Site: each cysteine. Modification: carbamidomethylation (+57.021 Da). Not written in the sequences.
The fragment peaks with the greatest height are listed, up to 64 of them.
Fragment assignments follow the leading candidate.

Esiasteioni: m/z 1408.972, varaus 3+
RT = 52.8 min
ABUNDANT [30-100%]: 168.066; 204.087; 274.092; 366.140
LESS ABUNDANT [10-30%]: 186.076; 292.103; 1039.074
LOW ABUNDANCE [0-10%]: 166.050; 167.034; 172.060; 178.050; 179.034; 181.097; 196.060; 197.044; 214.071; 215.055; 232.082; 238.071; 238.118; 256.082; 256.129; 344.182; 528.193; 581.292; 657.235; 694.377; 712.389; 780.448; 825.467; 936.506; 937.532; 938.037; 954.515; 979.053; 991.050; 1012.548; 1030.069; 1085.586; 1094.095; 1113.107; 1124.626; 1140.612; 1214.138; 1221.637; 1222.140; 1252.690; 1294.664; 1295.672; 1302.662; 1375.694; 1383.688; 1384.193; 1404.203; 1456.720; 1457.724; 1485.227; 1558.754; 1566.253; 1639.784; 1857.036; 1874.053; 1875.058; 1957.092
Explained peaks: -
Best match: unknown
Measured neutral mass: 4223.894 Da

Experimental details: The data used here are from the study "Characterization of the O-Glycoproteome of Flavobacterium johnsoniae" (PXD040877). Source organism: Flavobacterium johnsoniae UW101. Conditions of this sample: strain: UW101; extract: SDS-PAGE gel bands, trypsin digest. Digest: trypsin. These spectra were measured on Orbitrap Fusion Lumos.